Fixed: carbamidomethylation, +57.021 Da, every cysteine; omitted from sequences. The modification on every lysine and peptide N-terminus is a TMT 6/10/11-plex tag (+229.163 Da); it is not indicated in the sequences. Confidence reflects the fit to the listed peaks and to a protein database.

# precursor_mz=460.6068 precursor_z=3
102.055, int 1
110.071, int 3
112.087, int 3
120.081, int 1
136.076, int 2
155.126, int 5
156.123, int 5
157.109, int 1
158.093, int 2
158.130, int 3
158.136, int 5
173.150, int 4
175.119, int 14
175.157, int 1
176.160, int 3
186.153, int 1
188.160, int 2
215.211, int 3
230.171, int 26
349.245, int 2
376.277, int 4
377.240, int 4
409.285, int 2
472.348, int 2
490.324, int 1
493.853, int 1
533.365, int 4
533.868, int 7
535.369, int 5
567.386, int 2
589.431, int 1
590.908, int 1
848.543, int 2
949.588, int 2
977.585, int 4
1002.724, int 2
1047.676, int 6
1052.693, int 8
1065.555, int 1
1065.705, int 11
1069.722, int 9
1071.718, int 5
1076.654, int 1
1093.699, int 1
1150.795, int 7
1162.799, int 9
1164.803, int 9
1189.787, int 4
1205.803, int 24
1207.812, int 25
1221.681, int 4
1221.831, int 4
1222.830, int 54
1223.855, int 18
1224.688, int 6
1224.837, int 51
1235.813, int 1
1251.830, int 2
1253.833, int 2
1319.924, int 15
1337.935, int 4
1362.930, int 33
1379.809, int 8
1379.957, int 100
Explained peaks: 102.055 imm(E); 112.087 imm(R-NH3); 120.081 imm(F); 157.109 y(1)-H2O+; 158.093 y(1)-NH3+; 175.119 y(1)+; 230.171 whole tag; 349.245 a(1)+; 377.240 b(1)+; 848.543 b(3)+; 949.588 a(4)+; 977.585 b(4)+; 1076.654 b(5)+; 1379.809 precursor+
Possible identities:
  FKNEVER | fairly high
Theoretical neutral mass: 1378.7974 Da
Precursor mass error: +0.8 ppm
Backbone bonds with an ion: 5 of 6
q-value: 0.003
Taxon: Homo sapiens
Order taken from the database: K2-N3

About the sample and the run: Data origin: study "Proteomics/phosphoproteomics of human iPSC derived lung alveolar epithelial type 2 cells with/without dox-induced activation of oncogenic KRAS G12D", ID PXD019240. Taxonomy: Homo sapiens. The sample: strain: iPSC line with NKX2-1 GFP and SFTPC tdTomato reporters; material: iPSC-derived alveolar epithelial type 2 cells; genotype: doxycycline-inducible KRAS G12D in AAVS1; extract: whole proteome; tmt mix: doxycycline vs vehicle. Proteins were cut into peptides with trypsin. Tandem mass spectra were obtained on Q Exactive HF-X. Note that fragments of known charge are reported as if singly charged.